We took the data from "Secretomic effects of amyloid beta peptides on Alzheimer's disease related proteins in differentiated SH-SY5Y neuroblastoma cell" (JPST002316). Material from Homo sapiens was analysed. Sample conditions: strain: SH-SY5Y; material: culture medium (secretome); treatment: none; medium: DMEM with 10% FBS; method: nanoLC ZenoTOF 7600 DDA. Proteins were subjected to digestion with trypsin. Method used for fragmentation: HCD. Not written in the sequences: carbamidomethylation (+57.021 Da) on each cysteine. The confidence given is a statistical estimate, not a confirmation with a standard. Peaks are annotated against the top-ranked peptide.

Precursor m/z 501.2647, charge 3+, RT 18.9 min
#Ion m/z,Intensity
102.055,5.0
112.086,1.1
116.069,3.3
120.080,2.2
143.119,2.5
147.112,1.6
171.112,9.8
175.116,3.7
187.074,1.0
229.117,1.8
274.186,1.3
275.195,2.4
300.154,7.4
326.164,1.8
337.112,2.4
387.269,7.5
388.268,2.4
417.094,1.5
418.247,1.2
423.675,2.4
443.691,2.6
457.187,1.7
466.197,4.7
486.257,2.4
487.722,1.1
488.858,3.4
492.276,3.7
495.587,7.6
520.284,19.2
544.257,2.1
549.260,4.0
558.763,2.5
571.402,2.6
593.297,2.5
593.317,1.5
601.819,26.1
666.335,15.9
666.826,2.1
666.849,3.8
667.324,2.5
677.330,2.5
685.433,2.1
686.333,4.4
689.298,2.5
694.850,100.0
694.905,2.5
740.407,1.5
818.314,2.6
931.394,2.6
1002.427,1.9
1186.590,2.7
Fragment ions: nothing assigned
Candidates: no peptide assigned